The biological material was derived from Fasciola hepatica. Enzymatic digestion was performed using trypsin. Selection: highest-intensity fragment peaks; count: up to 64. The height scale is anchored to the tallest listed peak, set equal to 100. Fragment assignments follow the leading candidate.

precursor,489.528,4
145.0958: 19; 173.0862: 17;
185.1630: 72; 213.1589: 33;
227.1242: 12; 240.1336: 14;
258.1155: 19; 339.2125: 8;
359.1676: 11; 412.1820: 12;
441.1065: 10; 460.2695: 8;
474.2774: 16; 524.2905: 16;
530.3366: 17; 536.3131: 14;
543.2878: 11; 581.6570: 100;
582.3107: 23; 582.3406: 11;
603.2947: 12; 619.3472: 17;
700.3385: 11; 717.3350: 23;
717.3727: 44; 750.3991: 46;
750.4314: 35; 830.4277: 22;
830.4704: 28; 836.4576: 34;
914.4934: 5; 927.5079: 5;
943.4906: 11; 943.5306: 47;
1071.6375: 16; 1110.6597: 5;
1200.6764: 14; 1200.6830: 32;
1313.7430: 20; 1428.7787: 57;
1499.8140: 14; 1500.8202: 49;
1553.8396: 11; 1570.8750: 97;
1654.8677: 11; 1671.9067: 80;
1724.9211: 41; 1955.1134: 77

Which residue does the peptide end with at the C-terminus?
Arginine, i.e. R.

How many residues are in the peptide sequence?
18 residues.

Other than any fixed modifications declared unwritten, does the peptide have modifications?
Negative.

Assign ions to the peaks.
y4 (474.2774) | y6 (717.3727) | y8 (943.5306) | y9 (1071.6375) | y9^2+ (536.3131) | y10 (1200.6764) | y11 (1313.7430) | y12 (1428.7787) | y13 (1499.8140) | y13^2+ (750.3991) | y14 (1570.8750) | y14^3+ (524.2905) | y15 (1671.9067) | y15^2+ (836.4576) | y16^3+ (581.6570) | y17^3+ (619.3472) | b2 (213.1589) | y6-17 (700.3385) | y14-17 (1553.8396) | y15-17 (1654.8677) | y16-18 (1724.9211) | a2 (185.1630)

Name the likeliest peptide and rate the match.
VLATAADLEKLINENKGR, secure, 99%

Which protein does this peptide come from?
Thioredoxin (trx, Q9U1G7), residues 3 to 20; number of other genes with the same peptide: 1.

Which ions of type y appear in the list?
y4, y6, y8, y9, y10, y11, y12, y13, y14, y15, y16 and y17.

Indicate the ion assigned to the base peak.
The peak at m/z 581.6570 is y16^3+: the last 16 residues (ATAADLEKLINENKGR), charge 3+.